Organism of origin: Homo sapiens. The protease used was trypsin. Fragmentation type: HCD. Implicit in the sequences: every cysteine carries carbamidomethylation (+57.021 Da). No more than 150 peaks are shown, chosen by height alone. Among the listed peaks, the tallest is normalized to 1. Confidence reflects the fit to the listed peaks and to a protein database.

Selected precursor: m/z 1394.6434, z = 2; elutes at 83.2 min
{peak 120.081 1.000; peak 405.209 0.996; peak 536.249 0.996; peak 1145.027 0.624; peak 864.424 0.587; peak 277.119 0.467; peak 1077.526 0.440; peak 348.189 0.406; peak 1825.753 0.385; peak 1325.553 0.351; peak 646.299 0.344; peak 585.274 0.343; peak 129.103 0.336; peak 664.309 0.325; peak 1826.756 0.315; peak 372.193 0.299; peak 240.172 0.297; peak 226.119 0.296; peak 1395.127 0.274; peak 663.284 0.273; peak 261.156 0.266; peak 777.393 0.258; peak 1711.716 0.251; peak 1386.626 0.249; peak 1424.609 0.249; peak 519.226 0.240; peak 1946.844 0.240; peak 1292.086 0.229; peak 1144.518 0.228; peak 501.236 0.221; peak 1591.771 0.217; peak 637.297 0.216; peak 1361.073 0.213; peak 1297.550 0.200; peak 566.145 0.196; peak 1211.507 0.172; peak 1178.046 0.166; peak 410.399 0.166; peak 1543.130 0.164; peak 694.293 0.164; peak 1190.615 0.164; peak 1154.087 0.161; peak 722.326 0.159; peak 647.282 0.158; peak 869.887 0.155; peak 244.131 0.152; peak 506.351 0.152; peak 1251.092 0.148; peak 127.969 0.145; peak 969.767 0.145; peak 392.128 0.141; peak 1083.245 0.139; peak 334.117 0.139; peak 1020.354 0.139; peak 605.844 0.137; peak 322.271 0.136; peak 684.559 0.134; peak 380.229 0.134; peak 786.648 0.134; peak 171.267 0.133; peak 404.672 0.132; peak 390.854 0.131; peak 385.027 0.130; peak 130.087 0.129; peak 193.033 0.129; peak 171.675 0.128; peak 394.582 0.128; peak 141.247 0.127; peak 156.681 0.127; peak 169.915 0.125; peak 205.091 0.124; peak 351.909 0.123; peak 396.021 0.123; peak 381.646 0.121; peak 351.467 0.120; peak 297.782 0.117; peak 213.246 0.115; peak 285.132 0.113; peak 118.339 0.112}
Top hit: (-17.03)-QIFEPGLGMEHCDTLNVSLQMGSNK
Conf.: confident, 99%
Close rivals: none
Chemical formula: C118H186N32O40S3
Calculated monoisotopic mass: 2787.2666 Da
Error: +2.0 ppm
Intensity explained: 52%
Protein: Calponin-1 (CNN1, P51911)
Protein positions: 227-251
Observed mass: 2787.272 Da
Order not fixed by the main ion series: Q1-F3, P5-T14, N24-K25
Assigned peaks: immonium F (120.081), y1-H2O+ (129.103), y1-NH3+ (130.087), y2-NH3+ (244.131), y2+ (261.156), int. FE (277.119), y3+ (348.189), b3+ (372.193), y4+ (405.209), b4+ (501.236), y5-NH3+ (519.226), y5+ (536.249), int. PGLGME (585.274), b6-H2O+ (637.297), y6-H2O+ (646.299), y6-NH3+ (647.282), y6+ (664.309), y7+ (777.393), y8+ (864.424), y10+ (1077.526), y21++ (1144.518), y11+ (1190.615), b15+ (1711.716), b16+ (1825.753), b16+ 13C (1826.756), y17-NH3+ (1946.844)